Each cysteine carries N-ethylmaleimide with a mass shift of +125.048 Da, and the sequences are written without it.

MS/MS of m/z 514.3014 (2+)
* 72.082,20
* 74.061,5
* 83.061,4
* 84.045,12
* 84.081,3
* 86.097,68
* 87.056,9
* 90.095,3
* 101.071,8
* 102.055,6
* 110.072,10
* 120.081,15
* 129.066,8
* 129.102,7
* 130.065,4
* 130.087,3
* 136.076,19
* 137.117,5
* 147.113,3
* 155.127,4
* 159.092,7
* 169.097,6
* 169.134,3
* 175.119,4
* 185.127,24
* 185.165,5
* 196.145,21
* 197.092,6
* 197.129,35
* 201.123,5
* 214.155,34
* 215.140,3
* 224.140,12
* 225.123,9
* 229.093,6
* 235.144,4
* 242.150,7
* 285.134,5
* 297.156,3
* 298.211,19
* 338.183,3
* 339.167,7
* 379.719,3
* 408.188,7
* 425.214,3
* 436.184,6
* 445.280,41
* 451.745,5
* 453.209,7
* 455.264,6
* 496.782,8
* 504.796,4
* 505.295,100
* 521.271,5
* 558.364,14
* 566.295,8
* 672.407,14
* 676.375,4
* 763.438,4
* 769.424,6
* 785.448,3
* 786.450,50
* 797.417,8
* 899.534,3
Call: QINNIFLR[+10.0083]
ID confidence: firm
Modifications: a heavy SILAC label on R8
Elemental formula: C40[13C]6H76N10[15N]4O12
Calculated mass: 1026.5850 Da
Precursor mass error: +3.2 ppm
From protein: Widerborst, isoform H (wdb, A0A6F7R657)
Location: 400-407
Protein's organism: Drosophila melanogaster
Interpreted peaks: immonium Q-NH3 84.05, immonium L/I 86.10, immonium N 87.06, a1 101.07, immonium F 120.08, y1 185.13, a2 214.16, b2-H2O 224.14, b2-NH3 225.12, NN internal 229.09, b2 242.15, y2 298.21, b3-H2O 338.18, b3-NH3 339.17, y3 445.28, b4-NH3 453.21, INNI internal 455.26, parent-H2O++ 505.30, y4 558.36, b5-NH3 566.30, y5 672.41, y6-NH3 769.42, y6 786.45, y7 899.53

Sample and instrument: Sample species: Drosophila melanogaster. The digest was prepared with trypsin. Instrument used: Q Exactive Plus. Fragmentation used: HCD.